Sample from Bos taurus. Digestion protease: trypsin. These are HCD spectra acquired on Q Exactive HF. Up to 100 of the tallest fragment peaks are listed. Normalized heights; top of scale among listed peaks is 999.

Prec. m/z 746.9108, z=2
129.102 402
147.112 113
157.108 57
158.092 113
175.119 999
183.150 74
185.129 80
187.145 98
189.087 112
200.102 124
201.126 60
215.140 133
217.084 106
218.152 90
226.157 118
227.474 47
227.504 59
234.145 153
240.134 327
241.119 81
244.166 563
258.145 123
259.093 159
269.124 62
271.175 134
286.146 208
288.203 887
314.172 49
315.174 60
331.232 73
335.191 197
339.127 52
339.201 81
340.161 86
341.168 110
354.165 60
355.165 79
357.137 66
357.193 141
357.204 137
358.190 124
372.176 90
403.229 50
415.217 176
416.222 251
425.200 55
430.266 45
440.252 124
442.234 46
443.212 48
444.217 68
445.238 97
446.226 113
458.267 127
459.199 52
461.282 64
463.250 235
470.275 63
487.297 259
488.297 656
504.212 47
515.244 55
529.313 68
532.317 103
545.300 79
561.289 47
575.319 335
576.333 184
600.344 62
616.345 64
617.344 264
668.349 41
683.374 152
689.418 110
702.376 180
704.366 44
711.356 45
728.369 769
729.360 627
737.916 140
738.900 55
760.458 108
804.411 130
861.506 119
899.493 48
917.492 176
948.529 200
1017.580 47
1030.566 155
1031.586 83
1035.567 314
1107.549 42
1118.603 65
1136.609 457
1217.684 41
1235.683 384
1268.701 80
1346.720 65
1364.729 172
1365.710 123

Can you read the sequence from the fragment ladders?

The precursor sits at m/z 746.9108 with charge 2+, so the neutral mass is 1491.807 Da.

In the y series, reading runs from the C-terminus and begins at water plus a proton (19.018):
y1 147.112: +128.094 = K
y2 234.145: +87.033 = S
y3 335.191: +101.046 = T
y4 463.250: +128.059 = Q
y5 576.333: +113.083 = L/I
y6 689.418: +113.085 = L/I
y7 760.458: +71.040 = A
y8 861.506: +101.048 = T
y9 948.529: +87.023 = S
y10 1035.567: +87.038 = S
y11 1136.609: +101.042 = T
y12 1235.683: +99.074 = V
y13 1364.729: +129.046 = E
Step from the final y ion to the whole peptide (MH+): 128.09 = K

Series: b; read from: N-terminus; start: a proton (1.007):
b2 258.145: +257.138 = a gap that may be E + K, or R + T (this step gives no order)
b4 458.267: +200.122 = a gap that may be L/I + S, or T + V (this step gives no order)
b5 545.300: +87.033 = S
b? 804.411: +259.111 = a gap that may be C(+57.02) + V, or M + Q (this step gives no order)
b? 917.492: +113.081 = L/I
b? 1030.566: +113.074 = L/I
b? 1346.720: +316.154 = a gap, left open
Whole peptide (MH+, less water) minus the last b ion: 128.08 = K

Result: KEVTSSTALIQTSK, 1491.814 Da (calculated). Caveat: nothing in these steps tells L from I.

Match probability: 0.99
Peak annotations:
mz,ion
1136.609,y11+
129.102,y1-H2O+
1235.683,y12+
240.134,b2-H2O+
1035.567,y10+
463.250,y4+
948.529,y9+
335.191,y3+
576.333,y5+
917.492,b9+
1364.729,y13+
1030.566,b10+
234.145,y2+
737.916,prec-H2O++
804.411,b8+
458.267,b4+
440.252,b4-H2O+
358.190,b7-H2O++
258.145,b2+
861.506,y8+
446.226,y4-NH3+
147.112,y1+
689.418,y6+
760.458,y7+
445.238,y4-H2O+
241.119,b2-NH3+
339.201,b3-H2O+
545.300,b5+
1118.603,y11-H2O+
1346.720,b13+
899.493,b9-H2O+
430.266,a4+
1217.684,y12-H2O+